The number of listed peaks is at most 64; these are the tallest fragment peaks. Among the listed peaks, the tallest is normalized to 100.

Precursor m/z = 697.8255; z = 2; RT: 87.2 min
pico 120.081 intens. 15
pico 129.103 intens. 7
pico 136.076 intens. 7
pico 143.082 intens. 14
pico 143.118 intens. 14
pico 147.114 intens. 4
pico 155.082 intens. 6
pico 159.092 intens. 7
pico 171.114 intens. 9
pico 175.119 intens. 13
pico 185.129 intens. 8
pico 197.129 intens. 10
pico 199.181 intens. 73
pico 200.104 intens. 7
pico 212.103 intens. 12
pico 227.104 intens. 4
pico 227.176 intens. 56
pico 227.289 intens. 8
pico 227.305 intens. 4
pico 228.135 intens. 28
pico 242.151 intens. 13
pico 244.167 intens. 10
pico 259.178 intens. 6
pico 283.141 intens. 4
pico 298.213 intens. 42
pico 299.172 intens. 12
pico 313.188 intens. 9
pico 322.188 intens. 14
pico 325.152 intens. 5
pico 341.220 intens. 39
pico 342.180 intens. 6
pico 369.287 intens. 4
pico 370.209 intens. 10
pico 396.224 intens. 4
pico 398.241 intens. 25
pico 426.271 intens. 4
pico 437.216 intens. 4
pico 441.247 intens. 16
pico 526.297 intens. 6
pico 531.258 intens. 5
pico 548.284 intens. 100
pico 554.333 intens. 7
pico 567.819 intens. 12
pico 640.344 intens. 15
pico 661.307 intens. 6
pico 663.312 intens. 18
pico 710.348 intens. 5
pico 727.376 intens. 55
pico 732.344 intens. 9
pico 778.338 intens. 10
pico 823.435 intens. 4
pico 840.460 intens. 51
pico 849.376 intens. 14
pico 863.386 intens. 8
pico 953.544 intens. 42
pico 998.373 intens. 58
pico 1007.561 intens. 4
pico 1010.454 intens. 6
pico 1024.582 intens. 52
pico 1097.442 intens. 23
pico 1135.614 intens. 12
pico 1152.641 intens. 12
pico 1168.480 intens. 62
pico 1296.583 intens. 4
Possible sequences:
* IIAVC[Methylthio]ADDPEFR, probability 99%
Modifications: methylthio (MMTS) blocking on C5
Molecular formula: C60H95N15O19S2
Calculated monoisotopic mass: 1393.6370 Da
Mass error: -0.4 ppm
Matched intensity: 48%
Bond coverage: 9 of 11
Protein match: Soluble inorganic pyrophosphatase 2 (PPA2, P21216)
Residues: 144-155
Protein's organism: Arabidopsis thaliana
Measured neutral mass: 1393.636 Da
Annotation:
175.119  y(1)
322.188  y(2)
548.284  y(4)
663.312  y(5)
778.338  y(6)
849.376  y(7)
998.373  y(8)
1097.442  y(9)
1168.480  y(10)
227.176  b(2)
298.213  b(3)
732.344  b(7)
531.258  y(4)-17
199.181  a(2)
143.118  internal-AV-28
171.114  internal-AV
185.129  internal-IA
227.104  internal-PE
120.081  immonium F

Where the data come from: Origin (species): Arabidopsis thaliana. The sample: strain: Col-0; material: seedlings, 7-day-old; extract: streptavidin pull-down of biotinylated proteins, on-bead trypsin digest. Proteins were cut into peptides with trypsin. The mass spectrometer used was Orbitrap Exploris 480, with HCD as the fragmentation method.